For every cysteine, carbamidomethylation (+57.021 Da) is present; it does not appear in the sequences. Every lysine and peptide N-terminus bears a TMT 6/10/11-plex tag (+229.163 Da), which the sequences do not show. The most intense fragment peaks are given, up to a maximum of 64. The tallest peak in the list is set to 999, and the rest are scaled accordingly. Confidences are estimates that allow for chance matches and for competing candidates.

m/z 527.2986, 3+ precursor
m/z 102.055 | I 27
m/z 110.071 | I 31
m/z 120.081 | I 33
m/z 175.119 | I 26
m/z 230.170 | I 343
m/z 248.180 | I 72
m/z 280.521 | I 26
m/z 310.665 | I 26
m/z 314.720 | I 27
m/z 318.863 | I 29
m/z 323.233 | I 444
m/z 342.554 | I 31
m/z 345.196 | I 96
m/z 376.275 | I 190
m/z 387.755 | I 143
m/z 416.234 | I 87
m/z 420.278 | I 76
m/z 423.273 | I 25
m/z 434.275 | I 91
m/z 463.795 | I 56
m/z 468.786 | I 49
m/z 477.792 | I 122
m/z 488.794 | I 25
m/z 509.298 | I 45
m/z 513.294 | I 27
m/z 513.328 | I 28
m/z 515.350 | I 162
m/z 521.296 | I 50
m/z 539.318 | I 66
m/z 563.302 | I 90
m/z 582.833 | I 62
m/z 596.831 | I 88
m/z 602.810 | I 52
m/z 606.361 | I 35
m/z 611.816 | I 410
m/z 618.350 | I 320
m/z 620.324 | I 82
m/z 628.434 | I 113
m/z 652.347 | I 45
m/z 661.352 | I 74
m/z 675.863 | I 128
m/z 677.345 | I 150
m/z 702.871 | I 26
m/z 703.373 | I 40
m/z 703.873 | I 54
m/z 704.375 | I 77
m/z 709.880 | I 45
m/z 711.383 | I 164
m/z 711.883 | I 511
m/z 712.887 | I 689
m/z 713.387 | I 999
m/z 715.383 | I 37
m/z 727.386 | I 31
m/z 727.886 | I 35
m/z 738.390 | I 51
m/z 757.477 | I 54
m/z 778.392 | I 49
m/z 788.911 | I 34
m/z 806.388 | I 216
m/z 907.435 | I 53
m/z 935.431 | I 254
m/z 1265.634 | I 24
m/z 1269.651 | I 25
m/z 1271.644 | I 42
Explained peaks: 376.275 (y1 +K), 323.233 (y3 2+ +LR), 387.755 (y4 2+ +E), 509.298 (y7 2+ +GGE), 582.833 (y8 2+ +F), 618.350 (y9 2+ +A), 345.196 (b1 +D), 416.234 (b2 +A), 563.302 (b3 +F), 620.324 (b4 +G), 677.345 (b5 +G), 806.388 (b6 +E), 935.431 (b7 +E), 602.810 (b9 2+ +LR), 515.350 (y2-NH3), 628.434 (y3-NH3), 314.720 (y3-NH3 2+), 757.477 (y4-NH3), 778.392 (a6), 907.435 (a7), 521.296 (precursor-H2O 3+), 102.055 (imm. E), 120.081 (imm. F), 230.170 (tag ion)
Peptide matches:
- DAFGGEELRK	99%
Modified residues: only the fixed ones; Formula: C64[13C]8H116N16[15N]2O21; Monoisotopic mass: 1578.8772 Da; Explained intensity: 41%; Bonds covered: 8 of 9; From protein: methionine--tRNA ligase (CTHT_0026690, G0S6M0)

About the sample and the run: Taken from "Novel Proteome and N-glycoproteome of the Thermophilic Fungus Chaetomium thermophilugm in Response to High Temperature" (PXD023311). Organism of origin: Thermochaetoides thermophila. Experimental condition: strain: CGMCC 3.17990; material: mycelium; medium: CCM medium; time: 3 days growth; temperature: 30, 50 and 55 °C mixed in one TMT set; fraction: 13. Protease used: trypsin. The instrument was Q Exactive Plus, and the fragmentation method was HCD.